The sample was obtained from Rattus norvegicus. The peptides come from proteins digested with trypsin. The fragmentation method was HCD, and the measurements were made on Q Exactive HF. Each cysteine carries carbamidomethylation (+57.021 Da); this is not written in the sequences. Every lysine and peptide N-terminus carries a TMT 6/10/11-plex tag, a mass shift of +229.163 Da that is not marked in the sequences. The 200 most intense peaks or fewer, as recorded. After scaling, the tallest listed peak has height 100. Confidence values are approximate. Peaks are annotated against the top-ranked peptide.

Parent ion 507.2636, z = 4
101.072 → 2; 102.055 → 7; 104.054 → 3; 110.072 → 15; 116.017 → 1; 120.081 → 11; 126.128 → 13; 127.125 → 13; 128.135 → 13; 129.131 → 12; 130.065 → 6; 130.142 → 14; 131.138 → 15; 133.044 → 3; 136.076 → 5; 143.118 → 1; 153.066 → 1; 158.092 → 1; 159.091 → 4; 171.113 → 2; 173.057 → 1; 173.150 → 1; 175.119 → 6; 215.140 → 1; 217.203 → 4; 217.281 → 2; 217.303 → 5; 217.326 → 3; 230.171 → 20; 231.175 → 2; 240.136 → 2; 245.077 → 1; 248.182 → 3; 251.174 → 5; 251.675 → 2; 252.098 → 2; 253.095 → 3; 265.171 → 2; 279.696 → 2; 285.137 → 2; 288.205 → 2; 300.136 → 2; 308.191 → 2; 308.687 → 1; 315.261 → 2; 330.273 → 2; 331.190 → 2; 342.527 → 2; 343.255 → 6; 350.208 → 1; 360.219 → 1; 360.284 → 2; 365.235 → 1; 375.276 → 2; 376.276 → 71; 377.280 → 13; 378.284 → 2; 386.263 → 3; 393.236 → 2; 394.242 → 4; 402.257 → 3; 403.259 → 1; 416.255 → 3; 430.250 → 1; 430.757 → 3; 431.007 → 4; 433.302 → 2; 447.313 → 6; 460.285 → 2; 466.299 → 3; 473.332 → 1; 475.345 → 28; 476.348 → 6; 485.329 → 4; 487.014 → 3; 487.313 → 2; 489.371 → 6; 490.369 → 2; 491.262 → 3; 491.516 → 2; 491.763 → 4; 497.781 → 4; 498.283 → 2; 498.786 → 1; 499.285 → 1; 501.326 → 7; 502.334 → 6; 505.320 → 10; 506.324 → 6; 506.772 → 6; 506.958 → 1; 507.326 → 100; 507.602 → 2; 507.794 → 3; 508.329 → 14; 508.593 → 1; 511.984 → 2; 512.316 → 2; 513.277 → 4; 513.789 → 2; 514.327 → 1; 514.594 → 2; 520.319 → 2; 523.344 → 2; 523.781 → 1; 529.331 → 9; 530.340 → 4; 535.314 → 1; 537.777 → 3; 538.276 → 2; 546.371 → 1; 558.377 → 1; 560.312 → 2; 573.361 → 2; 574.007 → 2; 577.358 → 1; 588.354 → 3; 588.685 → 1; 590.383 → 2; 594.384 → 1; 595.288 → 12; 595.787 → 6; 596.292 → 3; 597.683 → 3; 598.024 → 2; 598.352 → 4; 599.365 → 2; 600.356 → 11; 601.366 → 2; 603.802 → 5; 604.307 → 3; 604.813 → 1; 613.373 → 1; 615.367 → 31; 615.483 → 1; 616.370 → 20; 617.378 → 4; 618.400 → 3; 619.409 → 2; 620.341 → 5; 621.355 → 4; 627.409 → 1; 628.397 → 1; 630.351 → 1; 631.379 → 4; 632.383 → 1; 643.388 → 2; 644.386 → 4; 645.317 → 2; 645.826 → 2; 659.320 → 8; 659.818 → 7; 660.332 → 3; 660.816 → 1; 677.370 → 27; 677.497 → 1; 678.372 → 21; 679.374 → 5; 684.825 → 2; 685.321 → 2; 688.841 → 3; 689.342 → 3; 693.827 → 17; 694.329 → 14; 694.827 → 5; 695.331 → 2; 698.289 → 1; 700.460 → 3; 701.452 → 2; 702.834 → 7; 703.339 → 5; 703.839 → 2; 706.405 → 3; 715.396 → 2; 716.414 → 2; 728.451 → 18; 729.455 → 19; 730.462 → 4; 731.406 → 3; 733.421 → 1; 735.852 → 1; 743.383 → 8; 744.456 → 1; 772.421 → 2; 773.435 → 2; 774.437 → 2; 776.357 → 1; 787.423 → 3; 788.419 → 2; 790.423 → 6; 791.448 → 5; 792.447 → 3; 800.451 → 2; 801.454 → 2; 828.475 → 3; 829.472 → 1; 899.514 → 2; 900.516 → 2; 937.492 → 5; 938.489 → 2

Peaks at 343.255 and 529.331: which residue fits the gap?
Here the gap is 186.076, a match for tryptophan (W) with its residue mass of 186.079.

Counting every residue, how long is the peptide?
The peptide is 12 residues long.

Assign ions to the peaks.
y1+ = 376.276 | y2+ = 475.345 | whole tag = 230.171 | b9-H2O++ = 693.827 | imm. H = 110.072 | tag reporter = 131.138 | tag reporter = 130.142 | b9-H2O++ M+1 = 694.329 | tag reporter = 128.135 | y1+ M+1 = 377.280 | tag reporter = 126.128 | tag reporter = 127.125 | b7++ = 595.288 | tag reporter = 129.131 | imm. F = 120.081 | b2+ = 529.331 | b8++ = 659.320 | b8++ M+1 = 659.818 | b9++ = 702.834 | b4+ = 790.423 | y2+ M+1 = 476.348 | b1+ = 343.255 | b7++ M+1 = 595.787 | b5+ = 937.492 | b9++ M+1 = 703.339 | b9-H2O++ M+2 = 694.827 | imm. W = 159.091 | p-CH4SO++++ M+2 = 491.763 | p-CH4SO++++ = 491.262 | imm. M = 104.054 | y9-H2O++ = 660.332 | b6++ = 537.777 | b7++ M+2 = 596.292 | imm. C(cam) = 133.044 | p-CH4SO++++ M+1 = 491.516 | b9++ M+2 = 703.839 | whole tag M+1 = 231.175 | b5+ M+1 = 938.489 | y1+ M+2 = 378.284 | b9-H2O++ M+3 = 695.331 | a1+ = 315.261 | imm. Q = 101.072 | b6++ M+1 = 538.276 | b10++ = 776.357

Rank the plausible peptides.
LWCTFHDQSM[Oxidation]VK
Confidence in the match: confident, 99%